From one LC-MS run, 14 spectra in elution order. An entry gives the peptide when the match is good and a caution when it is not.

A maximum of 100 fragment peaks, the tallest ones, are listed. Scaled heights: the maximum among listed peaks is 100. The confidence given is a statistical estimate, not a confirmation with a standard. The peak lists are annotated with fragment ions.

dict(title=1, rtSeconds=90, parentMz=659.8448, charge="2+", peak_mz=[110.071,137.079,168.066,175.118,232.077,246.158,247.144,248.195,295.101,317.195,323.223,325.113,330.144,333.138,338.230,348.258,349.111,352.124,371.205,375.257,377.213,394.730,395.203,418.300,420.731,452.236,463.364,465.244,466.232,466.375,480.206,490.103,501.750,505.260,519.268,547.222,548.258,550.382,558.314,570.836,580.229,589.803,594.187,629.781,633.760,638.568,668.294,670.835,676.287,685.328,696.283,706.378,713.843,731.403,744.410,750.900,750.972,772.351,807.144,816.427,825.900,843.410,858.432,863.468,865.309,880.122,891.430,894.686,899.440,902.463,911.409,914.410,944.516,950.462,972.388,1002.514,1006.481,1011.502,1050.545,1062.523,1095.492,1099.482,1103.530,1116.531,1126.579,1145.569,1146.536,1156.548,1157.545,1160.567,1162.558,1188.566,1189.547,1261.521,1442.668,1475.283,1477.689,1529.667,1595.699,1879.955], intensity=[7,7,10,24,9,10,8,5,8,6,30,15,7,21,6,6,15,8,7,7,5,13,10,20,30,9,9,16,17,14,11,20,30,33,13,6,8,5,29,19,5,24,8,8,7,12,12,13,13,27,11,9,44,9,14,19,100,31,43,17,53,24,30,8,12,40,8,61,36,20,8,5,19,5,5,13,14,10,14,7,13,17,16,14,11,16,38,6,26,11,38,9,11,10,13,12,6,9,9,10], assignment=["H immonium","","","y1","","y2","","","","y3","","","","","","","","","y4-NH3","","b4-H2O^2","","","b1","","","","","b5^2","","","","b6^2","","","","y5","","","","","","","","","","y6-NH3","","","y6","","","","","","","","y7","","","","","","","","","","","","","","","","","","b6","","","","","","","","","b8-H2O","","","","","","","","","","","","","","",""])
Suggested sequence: [TMTpro]-LESHC[Carbamidomethyl]AAAR
Posterior probability: 90%
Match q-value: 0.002
From protein: Myelin-associated glycoprotein (MAG, P20916)
Neutral mass: 1317.675 Da
Termini: one end was not made by the enzyme

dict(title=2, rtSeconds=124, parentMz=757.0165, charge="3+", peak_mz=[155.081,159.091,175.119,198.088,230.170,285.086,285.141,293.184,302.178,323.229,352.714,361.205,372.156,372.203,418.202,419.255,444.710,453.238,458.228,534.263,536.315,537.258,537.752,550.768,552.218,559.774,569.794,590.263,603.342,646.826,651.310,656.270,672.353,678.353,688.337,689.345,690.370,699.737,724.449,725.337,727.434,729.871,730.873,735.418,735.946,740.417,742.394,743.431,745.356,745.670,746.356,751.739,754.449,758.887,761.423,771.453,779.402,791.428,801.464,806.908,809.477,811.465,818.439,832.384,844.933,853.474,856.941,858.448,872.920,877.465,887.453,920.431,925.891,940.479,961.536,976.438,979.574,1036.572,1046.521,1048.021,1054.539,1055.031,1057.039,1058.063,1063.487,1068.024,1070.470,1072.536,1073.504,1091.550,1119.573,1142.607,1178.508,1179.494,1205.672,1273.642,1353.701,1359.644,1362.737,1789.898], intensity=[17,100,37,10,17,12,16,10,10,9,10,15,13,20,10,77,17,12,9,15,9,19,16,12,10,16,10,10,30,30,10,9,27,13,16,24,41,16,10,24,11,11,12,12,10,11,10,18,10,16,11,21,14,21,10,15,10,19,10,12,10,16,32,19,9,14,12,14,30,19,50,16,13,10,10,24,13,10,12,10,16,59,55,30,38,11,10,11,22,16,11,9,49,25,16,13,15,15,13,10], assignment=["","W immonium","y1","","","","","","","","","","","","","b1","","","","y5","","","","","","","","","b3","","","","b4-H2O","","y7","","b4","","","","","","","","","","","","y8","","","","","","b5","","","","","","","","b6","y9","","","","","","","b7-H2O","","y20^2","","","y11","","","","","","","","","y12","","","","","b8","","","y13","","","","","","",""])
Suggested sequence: [TMTpro]-NPSSAGSWN[Deamidated]SGSSGPGSTGNR
Posterior probability: 40%
Neutral mass: 2268.028 Da

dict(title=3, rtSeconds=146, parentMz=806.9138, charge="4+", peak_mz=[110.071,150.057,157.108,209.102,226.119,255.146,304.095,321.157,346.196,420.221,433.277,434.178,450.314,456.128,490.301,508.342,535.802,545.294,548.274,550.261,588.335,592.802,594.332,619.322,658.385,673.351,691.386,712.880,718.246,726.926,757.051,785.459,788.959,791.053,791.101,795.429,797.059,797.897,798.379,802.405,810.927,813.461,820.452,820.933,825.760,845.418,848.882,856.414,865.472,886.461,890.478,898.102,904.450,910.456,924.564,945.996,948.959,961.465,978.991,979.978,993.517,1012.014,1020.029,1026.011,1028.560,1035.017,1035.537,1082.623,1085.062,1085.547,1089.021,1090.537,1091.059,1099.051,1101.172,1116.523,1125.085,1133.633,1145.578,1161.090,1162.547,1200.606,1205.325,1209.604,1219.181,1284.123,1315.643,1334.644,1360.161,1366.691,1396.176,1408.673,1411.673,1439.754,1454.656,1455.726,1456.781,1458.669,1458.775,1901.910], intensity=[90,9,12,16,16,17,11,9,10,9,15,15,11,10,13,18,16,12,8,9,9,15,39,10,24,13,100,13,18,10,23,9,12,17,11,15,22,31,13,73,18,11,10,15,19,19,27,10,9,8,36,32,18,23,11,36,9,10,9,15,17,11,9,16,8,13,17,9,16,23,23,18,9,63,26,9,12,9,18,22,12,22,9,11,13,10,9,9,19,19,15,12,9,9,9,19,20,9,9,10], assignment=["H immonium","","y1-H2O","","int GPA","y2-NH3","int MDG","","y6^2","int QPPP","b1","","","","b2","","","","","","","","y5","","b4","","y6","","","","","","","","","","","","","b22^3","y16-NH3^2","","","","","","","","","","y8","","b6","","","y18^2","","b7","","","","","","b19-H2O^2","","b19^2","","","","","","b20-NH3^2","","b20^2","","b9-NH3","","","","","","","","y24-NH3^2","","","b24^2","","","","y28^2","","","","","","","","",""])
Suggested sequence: [TMTpro]-QGPAMDGTAAEPRPGAGSLQHAQPPPQPR selected as M+1
Posterior probability: 90%
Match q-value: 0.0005
Neutral mass: 3223.626 Da (M+1 peak)

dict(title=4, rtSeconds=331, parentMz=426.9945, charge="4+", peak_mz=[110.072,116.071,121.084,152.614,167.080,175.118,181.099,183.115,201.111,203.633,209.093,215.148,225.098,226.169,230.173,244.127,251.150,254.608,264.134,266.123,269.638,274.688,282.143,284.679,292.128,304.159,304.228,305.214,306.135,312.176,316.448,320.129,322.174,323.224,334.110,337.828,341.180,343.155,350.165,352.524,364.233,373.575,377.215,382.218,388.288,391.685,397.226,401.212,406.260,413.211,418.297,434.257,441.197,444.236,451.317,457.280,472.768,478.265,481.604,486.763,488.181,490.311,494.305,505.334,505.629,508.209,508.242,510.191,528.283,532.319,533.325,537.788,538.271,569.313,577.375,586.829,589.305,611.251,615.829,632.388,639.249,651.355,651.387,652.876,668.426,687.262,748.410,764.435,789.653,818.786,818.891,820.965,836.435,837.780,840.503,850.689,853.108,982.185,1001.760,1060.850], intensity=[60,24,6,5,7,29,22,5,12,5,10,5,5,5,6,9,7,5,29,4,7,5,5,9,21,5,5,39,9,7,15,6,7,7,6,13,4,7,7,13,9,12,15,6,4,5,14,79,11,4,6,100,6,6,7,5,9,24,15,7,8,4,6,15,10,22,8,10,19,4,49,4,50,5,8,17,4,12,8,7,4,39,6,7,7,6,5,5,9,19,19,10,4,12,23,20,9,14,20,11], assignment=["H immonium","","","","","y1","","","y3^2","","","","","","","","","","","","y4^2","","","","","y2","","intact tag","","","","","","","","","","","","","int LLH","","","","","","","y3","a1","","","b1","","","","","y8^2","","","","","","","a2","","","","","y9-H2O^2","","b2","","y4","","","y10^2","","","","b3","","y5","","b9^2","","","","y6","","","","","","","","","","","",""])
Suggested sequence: [TMTpro]-EVVET[Dehydrated]PLLHPER
Posterior probability: 80%
Also possible: [TMTpro]-EVVE[Dehydrated]TPLLHPER (5%)
From protein: 26S proteasome regulatory subunit 7 (PSMC2, P35998)
Neutral mass: 1703.949 Da

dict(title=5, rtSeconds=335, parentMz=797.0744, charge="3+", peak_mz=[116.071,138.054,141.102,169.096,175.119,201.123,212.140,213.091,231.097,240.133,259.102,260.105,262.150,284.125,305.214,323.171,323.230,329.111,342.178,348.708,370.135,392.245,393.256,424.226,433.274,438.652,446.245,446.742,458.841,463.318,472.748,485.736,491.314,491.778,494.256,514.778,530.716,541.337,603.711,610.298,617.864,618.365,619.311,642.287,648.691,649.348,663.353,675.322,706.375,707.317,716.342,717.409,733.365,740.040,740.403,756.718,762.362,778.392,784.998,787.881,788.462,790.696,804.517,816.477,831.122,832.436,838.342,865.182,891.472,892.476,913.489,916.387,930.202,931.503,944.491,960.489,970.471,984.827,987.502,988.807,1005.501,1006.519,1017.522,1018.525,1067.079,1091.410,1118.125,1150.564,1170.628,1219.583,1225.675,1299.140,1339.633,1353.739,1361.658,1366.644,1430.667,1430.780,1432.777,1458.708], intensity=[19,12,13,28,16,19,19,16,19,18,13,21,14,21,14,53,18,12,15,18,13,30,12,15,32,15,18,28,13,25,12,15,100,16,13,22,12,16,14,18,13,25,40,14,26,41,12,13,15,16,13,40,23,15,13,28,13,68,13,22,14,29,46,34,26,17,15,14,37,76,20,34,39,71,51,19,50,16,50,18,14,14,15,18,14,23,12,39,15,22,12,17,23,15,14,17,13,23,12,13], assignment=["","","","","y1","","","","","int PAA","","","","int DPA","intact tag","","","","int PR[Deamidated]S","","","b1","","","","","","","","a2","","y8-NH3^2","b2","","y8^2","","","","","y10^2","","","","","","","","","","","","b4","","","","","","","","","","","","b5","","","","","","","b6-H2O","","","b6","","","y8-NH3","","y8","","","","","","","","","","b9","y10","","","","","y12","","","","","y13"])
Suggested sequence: [TMTpro]-SVPEVDPAATMPR[Deamidated]SQSQQR
Posterior probability: 90%
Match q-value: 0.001
From protein: TOM1-like protein 2 (TOM1L2, Q6ZVM7)
Neutral mass: 2388.201 Da

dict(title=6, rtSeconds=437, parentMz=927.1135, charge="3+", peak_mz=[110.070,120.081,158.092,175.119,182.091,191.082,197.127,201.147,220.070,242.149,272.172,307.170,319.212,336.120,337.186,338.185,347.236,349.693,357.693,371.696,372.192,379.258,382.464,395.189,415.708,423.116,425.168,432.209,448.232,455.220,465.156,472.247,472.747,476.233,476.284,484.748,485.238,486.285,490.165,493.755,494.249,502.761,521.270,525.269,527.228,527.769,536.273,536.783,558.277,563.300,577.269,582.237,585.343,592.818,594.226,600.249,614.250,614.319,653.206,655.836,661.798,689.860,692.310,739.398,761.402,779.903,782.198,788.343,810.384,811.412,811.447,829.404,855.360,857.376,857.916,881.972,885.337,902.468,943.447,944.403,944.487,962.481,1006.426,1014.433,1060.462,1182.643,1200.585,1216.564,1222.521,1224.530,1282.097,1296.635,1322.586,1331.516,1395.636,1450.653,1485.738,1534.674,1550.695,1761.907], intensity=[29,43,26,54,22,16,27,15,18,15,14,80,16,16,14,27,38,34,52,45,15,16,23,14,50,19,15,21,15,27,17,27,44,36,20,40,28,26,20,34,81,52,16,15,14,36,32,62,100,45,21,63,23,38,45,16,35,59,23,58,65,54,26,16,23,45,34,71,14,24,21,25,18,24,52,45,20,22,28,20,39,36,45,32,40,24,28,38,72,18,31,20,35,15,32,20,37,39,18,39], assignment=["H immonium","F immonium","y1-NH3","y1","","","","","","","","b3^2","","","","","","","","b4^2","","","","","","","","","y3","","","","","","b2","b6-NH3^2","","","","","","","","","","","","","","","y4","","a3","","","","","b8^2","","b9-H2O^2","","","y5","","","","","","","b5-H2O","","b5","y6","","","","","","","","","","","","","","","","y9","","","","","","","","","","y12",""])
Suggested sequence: [TMTpro]-GNHESRQ[Deamidated]ITQVYGFYDEC[Carbamidomethyl]LR selected as M+2
Posterior probability: 50%
Also possible: [TMTpro]-GN[Deamidated]HESRQITQVYGFYDEC[Carbamidomethyl]LR selected as M+2 (35%)
Neutral mass: 2778.319 Da (M+2 peak)

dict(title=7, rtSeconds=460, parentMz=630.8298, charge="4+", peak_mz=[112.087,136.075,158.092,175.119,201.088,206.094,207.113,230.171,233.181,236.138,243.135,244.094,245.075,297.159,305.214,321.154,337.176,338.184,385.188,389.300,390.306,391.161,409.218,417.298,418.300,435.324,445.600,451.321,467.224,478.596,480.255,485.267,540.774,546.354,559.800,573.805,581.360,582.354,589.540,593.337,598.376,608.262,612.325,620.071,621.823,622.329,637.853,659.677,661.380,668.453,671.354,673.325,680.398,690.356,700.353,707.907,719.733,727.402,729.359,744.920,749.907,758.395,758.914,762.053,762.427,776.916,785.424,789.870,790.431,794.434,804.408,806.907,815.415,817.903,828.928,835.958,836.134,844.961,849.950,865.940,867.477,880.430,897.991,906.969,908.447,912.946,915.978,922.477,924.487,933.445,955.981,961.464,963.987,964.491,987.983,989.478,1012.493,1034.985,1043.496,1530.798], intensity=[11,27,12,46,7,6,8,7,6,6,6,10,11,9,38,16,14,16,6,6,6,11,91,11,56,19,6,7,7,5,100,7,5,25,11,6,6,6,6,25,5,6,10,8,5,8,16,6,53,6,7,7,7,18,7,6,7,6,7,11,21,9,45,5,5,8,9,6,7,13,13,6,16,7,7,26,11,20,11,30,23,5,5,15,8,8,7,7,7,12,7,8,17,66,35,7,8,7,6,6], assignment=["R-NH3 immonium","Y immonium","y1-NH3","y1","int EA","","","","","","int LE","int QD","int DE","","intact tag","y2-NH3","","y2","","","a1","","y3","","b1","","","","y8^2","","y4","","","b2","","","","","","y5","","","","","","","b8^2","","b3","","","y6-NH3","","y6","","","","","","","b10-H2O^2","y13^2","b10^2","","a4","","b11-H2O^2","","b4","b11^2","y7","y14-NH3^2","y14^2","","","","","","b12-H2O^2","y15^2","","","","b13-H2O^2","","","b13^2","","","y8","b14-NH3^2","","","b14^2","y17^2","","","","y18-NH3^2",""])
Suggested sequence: [TMTpro]-LQDETNLRLEAENN[Ammonia-loss]LAAYR
Posterior probability: 90%
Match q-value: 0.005
From protein: Glial fibrillary acidic protein (GFAP, P14136)
Neutral mass: 2519.290 Da

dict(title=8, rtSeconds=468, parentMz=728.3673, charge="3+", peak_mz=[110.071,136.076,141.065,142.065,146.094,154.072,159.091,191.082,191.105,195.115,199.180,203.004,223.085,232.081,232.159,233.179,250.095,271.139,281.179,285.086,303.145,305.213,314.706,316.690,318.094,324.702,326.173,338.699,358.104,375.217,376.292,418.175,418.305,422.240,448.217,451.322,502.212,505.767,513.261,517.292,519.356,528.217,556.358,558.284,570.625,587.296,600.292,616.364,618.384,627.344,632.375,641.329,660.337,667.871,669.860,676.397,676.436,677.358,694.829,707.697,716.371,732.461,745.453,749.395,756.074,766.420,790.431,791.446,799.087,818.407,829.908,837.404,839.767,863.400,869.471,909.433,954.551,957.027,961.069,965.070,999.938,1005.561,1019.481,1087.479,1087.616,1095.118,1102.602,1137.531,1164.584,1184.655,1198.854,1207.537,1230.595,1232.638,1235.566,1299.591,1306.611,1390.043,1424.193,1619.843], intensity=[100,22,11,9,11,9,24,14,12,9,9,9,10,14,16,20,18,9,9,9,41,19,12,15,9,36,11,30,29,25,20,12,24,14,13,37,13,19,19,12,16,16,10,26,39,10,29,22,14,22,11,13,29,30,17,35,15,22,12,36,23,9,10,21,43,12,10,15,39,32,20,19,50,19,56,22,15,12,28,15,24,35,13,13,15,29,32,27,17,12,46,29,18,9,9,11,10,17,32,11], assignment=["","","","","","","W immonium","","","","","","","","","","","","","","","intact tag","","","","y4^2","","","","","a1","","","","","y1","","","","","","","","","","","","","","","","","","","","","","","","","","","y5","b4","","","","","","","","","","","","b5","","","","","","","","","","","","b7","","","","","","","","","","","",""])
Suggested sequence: [TMTpro]-VEDTC[Carbamidomethyl]VEWDPT[Dehydrated]GGK[TMTpro]
Posterior probability: 20%
Also possible: [TMTpro]-VEDTC[Carbamidomethyl]VEWD[Dehydrated]PTGGK[TMTpro] (10%)
Neutral mass: 2182.080 Da

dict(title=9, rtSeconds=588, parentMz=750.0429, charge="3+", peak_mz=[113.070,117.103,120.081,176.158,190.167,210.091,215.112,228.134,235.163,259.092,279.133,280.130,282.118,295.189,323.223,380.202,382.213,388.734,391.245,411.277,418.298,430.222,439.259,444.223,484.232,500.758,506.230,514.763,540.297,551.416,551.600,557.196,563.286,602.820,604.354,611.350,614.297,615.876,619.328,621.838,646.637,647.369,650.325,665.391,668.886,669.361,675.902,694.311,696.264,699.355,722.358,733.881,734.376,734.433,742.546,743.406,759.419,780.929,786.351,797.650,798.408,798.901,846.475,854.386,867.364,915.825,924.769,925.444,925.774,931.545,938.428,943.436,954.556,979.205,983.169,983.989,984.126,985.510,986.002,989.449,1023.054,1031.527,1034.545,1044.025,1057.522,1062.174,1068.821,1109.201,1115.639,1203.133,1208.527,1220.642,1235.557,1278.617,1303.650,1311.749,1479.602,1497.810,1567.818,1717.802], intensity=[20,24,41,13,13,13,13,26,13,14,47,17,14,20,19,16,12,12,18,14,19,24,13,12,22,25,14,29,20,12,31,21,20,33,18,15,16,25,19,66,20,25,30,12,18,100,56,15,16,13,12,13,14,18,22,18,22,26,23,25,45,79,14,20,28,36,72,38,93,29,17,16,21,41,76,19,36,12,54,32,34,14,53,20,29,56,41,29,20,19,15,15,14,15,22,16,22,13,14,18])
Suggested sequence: unassigned
Neutral mass: 2247.107 Da

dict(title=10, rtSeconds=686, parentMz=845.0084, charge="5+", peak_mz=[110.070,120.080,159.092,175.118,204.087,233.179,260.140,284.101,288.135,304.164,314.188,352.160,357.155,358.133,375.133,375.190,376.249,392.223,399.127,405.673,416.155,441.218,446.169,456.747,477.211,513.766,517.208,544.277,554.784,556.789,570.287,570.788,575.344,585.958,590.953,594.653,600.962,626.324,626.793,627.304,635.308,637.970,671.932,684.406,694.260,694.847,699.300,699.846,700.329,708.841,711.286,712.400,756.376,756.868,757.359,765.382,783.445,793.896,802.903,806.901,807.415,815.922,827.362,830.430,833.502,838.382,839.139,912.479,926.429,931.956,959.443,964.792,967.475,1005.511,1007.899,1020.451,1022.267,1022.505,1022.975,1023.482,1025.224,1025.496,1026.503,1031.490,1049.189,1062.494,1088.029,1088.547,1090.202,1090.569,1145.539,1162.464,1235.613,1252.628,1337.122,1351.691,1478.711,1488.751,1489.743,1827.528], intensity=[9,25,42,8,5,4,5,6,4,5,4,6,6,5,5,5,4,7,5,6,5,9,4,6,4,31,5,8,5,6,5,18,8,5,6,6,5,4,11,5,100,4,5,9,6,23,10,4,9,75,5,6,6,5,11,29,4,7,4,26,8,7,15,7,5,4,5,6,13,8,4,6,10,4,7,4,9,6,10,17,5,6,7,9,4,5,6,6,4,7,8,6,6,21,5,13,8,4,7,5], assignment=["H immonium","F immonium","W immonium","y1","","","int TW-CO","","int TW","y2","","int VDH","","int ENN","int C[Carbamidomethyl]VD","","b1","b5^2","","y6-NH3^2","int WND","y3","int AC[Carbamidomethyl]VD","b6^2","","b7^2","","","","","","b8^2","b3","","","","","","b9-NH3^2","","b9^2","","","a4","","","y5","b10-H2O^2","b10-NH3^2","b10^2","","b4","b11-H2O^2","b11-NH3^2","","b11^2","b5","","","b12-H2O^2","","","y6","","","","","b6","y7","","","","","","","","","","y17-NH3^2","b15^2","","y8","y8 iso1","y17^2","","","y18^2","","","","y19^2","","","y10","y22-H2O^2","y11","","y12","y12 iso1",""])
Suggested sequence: [TMTpro]-AQAHAENNEFITWNDIQAC[Carbamidomethyl]VDHVNLVVQEEHER selected as M+1
Posterior probability: 99%
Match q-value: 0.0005
From protein: Ras GTPase-activating-like protein IQGAP1 (IQGAP1, P46940)
Neutral mass: 4220.006 Da (M+1 peak)

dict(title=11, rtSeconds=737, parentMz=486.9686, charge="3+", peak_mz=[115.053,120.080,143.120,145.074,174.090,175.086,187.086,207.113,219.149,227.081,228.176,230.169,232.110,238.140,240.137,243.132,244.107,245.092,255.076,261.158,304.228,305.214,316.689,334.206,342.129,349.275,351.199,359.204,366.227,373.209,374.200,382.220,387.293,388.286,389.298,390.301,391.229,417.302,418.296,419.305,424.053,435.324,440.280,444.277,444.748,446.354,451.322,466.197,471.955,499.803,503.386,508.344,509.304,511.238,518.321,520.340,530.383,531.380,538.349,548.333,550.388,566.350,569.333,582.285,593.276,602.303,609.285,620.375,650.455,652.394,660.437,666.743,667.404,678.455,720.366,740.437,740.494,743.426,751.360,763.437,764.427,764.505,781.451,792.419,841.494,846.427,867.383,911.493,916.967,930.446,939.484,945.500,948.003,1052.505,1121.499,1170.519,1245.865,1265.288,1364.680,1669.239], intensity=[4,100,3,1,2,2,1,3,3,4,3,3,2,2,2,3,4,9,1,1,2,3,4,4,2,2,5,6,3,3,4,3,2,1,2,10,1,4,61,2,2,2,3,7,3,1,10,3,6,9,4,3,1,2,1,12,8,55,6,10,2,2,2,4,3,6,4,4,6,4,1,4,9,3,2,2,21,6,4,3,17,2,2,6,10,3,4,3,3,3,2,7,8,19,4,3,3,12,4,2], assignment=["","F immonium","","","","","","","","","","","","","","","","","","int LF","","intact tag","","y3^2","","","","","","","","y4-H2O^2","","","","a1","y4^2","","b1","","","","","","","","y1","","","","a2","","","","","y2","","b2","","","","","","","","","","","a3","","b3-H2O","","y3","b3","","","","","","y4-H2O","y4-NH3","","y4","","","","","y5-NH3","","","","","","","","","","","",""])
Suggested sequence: [TMTpro]-LLFNFS[Dehydrated]K[TMTpro]
Posterior probability: 85%
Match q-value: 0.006
From protein: Electrogenic sodium bicarbonate cotransporter 1 (SLC4A4, Q9Y6R1)
Neutral mass: 1457.884 Da

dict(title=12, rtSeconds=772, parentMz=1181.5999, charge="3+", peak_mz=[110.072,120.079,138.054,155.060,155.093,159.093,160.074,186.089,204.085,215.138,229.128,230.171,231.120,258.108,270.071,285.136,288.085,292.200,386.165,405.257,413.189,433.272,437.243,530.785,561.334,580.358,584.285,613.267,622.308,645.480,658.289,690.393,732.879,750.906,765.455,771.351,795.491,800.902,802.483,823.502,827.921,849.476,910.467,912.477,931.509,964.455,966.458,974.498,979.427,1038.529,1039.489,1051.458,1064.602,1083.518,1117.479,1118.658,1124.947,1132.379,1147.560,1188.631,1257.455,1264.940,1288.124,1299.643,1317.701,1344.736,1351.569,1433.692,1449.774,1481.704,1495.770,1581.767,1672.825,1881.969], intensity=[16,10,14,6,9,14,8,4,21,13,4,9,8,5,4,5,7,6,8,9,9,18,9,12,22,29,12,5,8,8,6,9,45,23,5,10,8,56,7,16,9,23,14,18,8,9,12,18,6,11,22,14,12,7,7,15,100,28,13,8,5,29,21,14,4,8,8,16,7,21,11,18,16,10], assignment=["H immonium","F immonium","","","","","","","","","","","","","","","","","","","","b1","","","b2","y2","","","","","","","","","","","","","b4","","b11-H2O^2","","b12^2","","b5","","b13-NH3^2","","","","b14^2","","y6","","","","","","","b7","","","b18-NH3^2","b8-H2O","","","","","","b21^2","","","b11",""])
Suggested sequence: [TMTpro]-QQQLEQEQ[Deamidated]FHAFEEMIRNQELEK[TMTpro] selected as M+1
Posterior probability: 35%
Also possible: [TMTpro]-QQQLEQEQFHAFEEMIRN[Deamidated]QELEK[TMTpro] selected as M+1 (15%); [TMTpro]-QQQLEQ[Deamidated]EQFHAFEEMIRNQELEK[TMTpro] selected as M+1 (5%); [TMTpro]-QQQLEQEQFHAFEEMIRNQELEK[TMTpro] selected as M+2 (5%)
Neutral mass: 3541.778 Da (M+1 peak)

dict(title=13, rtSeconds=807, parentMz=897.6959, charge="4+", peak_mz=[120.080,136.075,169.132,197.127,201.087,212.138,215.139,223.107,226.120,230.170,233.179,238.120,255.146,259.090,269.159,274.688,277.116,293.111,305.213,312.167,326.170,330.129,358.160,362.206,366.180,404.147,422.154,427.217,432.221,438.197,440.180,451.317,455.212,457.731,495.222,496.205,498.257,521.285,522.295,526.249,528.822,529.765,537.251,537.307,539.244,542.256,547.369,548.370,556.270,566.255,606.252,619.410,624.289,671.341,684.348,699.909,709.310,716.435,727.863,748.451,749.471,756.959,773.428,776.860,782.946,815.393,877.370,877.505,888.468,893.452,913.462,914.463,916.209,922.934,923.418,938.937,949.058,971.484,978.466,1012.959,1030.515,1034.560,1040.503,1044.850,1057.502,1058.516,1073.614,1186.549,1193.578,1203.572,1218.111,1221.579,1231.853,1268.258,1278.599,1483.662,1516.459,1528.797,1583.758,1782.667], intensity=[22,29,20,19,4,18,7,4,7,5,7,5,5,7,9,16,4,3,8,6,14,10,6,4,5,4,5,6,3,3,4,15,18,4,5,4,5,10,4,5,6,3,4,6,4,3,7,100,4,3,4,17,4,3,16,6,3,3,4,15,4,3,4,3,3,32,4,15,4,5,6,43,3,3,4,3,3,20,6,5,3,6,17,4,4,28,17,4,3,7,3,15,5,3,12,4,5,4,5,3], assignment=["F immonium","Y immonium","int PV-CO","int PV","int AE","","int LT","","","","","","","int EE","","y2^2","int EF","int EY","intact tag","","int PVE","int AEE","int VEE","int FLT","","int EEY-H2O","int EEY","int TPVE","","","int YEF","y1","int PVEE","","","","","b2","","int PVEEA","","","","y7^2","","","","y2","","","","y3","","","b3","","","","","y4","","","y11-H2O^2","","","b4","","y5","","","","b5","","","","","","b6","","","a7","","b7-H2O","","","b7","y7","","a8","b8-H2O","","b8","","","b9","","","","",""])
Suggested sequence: [TMTpro]-TDYMVGSYGPRAEEYEFLTPVEEAPK[TMTpro] selected as M+1
Posterior probability: 90%
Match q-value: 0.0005
From protein: Rho GDP-dissociation inhibitor 1 (ARHGDIA, P52565)
Neutral mass: 3586.754 Da (M+1 peak)

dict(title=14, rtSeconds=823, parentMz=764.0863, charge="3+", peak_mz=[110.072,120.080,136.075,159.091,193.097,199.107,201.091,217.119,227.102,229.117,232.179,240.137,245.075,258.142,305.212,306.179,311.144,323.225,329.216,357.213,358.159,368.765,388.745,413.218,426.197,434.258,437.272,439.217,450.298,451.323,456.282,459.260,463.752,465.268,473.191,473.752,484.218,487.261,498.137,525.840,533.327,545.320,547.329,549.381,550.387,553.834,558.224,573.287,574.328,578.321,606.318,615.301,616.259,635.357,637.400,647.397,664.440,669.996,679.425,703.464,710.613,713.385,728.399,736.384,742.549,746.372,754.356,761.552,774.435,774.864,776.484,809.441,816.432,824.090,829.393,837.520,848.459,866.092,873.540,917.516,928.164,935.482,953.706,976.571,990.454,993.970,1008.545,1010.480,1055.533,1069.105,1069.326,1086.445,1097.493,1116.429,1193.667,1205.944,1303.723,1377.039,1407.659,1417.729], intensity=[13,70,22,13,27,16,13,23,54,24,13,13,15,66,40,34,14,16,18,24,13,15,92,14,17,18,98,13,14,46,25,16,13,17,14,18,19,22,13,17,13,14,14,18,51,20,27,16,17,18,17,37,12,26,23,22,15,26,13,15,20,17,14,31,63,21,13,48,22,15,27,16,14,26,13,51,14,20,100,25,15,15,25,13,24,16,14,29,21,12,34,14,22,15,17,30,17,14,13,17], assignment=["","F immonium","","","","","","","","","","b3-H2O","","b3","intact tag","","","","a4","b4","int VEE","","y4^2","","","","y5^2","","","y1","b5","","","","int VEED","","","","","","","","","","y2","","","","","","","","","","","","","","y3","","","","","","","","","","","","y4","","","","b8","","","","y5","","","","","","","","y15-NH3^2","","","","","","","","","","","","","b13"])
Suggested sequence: SGLVVEEDLFNTLPPEVK[TMTpro]
Posterior probability: 99%
From protein: Volume-regulated anion channel subunit LRRC8A (LRRC8A, Q8IWT6)
Neutral mass: 2289.237 Da

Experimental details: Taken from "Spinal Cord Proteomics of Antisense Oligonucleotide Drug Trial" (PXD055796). Taxon: Homo sapiens. Proteins were digested with trypsin. Mass spectrometer Orbitrap Astral, fragmentation HCD.